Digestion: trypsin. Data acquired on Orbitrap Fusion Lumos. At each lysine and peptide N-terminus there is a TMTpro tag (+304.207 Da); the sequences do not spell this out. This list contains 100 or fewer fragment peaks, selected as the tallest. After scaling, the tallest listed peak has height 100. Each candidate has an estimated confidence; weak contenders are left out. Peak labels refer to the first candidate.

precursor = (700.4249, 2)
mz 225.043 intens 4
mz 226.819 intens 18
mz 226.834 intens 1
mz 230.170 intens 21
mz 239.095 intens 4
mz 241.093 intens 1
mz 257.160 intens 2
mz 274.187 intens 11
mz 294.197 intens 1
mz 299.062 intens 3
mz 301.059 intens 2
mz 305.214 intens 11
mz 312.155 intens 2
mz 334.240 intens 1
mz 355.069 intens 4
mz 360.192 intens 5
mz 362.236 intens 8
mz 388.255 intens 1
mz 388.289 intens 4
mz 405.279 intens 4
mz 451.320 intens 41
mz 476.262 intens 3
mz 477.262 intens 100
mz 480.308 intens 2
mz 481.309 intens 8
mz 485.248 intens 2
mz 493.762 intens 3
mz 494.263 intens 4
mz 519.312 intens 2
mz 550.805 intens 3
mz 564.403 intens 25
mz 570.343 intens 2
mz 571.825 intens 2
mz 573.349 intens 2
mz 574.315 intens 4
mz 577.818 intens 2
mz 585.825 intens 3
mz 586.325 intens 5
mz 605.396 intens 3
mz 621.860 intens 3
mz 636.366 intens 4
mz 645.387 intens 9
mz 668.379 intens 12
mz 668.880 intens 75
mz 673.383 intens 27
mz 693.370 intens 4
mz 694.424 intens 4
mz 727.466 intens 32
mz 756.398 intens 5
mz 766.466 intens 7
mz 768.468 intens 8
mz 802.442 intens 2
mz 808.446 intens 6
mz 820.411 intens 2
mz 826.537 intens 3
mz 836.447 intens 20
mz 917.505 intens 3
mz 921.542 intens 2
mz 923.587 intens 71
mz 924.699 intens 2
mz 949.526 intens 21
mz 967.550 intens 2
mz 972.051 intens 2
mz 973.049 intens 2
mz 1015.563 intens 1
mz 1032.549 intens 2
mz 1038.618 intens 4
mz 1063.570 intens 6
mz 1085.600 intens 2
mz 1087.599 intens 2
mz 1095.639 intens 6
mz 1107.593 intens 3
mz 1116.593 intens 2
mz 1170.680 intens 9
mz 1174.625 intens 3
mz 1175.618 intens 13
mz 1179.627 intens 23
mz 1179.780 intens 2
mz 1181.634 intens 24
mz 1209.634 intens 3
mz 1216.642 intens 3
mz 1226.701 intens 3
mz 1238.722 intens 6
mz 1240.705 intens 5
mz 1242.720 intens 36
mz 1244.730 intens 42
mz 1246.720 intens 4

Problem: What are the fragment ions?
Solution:
ion	m/z
whole tag	305.214
DPV internal	312.155
a1	334.240
PVY internal	360.192
b1	362.236
y1	451.320
b2	477.262
y2	564.403
b3	574.315
a4	645.387
b4	673.383
y3	727.466
a5	808.446
y4	826.537
b5	836.447
a6	921.542
y5	923.587
b6	949.526
y6	1038.618

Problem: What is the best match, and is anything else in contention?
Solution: GDPVYLK
ID confidence: very strong

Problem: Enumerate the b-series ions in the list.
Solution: b1, b2, b3, b4, b5 and b6.

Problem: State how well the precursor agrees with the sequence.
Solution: We calculate m/z 700.4257, so the error is -1.1 ppm.